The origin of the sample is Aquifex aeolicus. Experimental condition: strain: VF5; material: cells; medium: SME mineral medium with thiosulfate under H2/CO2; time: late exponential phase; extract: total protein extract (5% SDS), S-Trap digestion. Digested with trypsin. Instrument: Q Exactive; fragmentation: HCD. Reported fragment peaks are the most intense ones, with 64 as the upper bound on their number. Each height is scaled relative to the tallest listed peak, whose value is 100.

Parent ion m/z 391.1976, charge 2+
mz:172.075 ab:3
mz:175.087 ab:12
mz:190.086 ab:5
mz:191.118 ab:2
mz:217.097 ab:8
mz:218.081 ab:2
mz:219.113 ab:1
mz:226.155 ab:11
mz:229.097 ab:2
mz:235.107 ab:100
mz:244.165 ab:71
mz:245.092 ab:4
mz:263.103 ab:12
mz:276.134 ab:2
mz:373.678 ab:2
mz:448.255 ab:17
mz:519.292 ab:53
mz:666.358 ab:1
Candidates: {"DFAGFPK": "confident"}
PTMs: none
Elemental formula: C38H52N8O10
Precursor error: +0.0 ppm
Intensity explained: 89%
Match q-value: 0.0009
Residues the ladder does not order: G4-F5, P6-K7
Ion assignments:
mz:172.075 ab:3 (?)
mz:175.087 ab:12 (?)
mz:190.086 ab:5 (?)
mz:191.118 ab:2 (internal FA-28)
mz:217.097 ab:8 (?)
mz:218.081 ab:2 (?)
mz:219.113 ab:1 (internal FA)
mz:226.155 ab:11 (y2-18)
mz:229.097 ab:2 (?)
mz:235.107 ab:100 (a2)
mz:244.165 ab:71 (y2)
mz:245.092 ab:4 (b2-18)
mz:263.103 ab:12 (b2)
mz:276.134 ab:2 (internal FAG)
mz:373.678 ab:2 (?)
mz:448.255 ab:17 (y4)
mz:519.292 ab:53 (y5)
mz:666.358 ab:1 (y6)